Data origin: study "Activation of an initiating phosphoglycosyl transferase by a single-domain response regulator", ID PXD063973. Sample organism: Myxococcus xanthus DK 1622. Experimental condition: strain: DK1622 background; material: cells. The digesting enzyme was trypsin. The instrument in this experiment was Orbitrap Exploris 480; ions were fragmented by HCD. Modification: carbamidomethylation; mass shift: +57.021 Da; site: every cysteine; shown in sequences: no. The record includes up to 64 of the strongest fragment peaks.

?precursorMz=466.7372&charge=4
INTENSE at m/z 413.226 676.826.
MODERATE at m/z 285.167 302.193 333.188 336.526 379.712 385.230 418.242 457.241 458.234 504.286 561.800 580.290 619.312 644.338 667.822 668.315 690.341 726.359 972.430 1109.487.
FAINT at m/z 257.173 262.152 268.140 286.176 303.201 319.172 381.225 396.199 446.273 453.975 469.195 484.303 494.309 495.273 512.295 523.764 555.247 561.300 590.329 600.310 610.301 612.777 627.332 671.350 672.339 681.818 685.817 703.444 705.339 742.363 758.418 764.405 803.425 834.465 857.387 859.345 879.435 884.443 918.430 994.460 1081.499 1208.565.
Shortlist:
- RQQVDDDLRDEIHPK, probability 99%
Formula: C77H126N26O28
Matched intensity: 56%
Bonds covered: 8 of 14
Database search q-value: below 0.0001
Source protein: ATP-dependent protease ATPase subunit HslU (hslU, Q1D801)
Residues: 37-51
Observed mass: 1862.920 Da
Peak labels:
257.173  a2
268.140  b2-NH3
285.167  b2
336.526  y8+++
381.225  y3
385.230  a3
396.199  b3-NH3
413.226  b3
484.303  a4
494.309  y4
495.273  b4-NH3
504.286  y8++
512.295  b4
561.800  y9++
610.301  b5-NH3
619.312  y10++
667.822  y11-H2O++
668.315  y11-NH3++
676.826  y11++
685.817  b11++
726.359  y12++
742.363  b12++